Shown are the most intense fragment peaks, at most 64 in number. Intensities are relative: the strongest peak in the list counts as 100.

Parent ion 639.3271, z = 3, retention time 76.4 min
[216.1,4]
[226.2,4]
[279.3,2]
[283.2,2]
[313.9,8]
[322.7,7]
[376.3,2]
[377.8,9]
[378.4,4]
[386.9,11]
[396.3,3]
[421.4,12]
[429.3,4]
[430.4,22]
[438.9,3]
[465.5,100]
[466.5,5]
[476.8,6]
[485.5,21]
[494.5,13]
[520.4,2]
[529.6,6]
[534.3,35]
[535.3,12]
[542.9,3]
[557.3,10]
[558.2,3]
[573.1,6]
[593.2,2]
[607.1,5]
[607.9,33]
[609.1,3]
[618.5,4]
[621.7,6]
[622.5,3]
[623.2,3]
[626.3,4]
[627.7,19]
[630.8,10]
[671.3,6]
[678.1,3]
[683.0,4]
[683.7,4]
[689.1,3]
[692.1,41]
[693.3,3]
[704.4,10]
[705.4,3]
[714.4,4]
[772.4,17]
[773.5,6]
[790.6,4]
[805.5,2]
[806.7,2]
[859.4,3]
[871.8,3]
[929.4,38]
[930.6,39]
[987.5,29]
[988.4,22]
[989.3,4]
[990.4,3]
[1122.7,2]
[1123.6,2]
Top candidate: [TMT6plex]-AQQSQSQPQGLPMMR
Match confidence: near certain
Other possibilities: none
Elemental formula: C76[13C]4H135N24[15N]O25S2
Cleavages seen: 8 of 14
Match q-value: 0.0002
Protein match: 4Fe-4S ferredoxin (PAPYR_5507, A0ABQ8UHM7)
Protein positions: 574-588
Observed mass: 1914.959 Da
Interpreted peaks: 386.9 b5²⁺ | 429.3 b2 | 430.4 b6²⁺ | 465.5 y8²⁺ | 485.5 b7-H2O²⁺ | 494.5 b7²⁺ | 534.3 y4 | 535.3 y4 13C | 542.9 b8²⁺ | 557.3 b3 | 558.2 b3 13C | 627.7 y11-H2O²⁺ | 692.1 b11²⁺ | 704.4 y6 | 705.4 y6 13C | 772.4 b5 | 773.5 b5 13C | 859.4 b6 | 929.4 y8 | 987.5 b7 | 988.4 b7 13C

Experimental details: Sampled organism(s): Paratrimastix pyriformis. For digestion, trypsin was used. Spectra were acquired by CID fragmentation; the instrument was Orbitrap Fusion. Fragment m/z values are accurate only to about 0.5.